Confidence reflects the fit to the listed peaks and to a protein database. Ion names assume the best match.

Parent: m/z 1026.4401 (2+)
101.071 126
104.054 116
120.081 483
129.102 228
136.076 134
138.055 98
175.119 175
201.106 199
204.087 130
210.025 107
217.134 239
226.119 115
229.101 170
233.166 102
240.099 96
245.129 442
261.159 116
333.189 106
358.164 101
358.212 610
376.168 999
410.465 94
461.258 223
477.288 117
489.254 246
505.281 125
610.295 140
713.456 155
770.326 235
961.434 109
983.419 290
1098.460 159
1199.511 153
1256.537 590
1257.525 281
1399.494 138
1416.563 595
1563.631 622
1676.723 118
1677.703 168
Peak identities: imm. M (104.054) | imm. F (120.081) | imm. Y (136.076) | y1 (175.119) | a2 (201.106) | int PF-CO (217.134) | b2 (229.101) | int FL-CO (233.166) | int PF (245.129) | int FL (261.159) | y3 (333.189) | int PFL (358.212) | b3 (376.168) | a4 (461.258) | b4 (489.254) | int PFLF (505.281) | y5 (610.295) | y6 (770.326) | y9 (1098.460) | y10 (1199.511) | y11 (1256.537) | y12 (1416.563) | y13 (1563.631) | y14 (1676.723)
Top candidate: MPFLFC[Carbamidomethyl]GTDNVC[Carbamidomethyl]NYASR
Match confidence: very strong, 99%
Elemental formula: C88H130N24O27S3
Calculated monoisotopic mass: 2050.8699 Da
Mass error: -2.1 ppm
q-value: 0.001
From protein: Collagen IV NC1 domain-containing protein (DPMN_136098, A0A9D4G366)
Residues: 1336-1352
Order not shown by the fragments: M1-P2, D9-V11, N13-Y14, A15-S16

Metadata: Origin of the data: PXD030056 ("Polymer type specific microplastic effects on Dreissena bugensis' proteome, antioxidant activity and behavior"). Species sampled: Dreissena rostriformis bugensis. Proteins were cut into peptides with trypsin. Acquisition was done on Q Exactive HF-X.